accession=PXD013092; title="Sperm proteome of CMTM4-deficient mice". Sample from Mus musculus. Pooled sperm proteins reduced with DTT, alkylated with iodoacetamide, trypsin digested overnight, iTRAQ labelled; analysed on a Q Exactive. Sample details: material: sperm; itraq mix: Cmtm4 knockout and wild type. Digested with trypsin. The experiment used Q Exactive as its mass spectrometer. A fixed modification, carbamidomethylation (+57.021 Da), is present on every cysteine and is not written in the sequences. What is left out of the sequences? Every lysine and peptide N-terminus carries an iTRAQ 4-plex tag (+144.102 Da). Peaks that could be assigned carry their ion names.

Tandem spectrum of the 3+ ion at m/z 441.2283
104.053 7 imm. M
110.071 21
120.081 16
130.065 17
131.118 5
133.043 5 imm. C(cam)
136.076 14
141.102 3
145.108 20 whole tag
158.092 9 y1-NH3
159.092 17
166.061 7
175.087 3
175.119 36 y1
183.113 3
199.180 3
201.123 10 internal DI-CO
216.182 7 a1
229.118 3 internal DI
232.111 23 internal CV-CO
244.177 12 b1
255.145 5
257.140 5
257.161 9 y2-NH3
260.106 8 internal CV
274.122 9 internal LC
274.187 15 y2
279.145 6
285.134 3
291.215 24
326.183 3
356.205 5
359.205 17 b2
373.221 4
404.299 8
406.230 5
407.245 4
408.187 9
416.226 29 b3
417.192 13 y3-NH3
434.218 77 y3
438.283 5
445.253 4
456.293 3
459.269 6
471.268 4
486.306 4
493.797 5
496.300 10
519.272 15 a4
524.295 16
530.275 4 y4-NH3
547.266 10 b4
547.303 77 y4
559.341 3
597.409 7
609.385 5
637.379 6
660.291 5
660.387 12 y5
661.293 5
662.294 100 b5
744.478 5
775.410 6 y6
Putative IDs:
- VDGMDILCVR, near certain, 99%
Mods: only the fixed ones
Intensity explained: 65%
Taxon: Mus musculus
Stretches of unproven order: none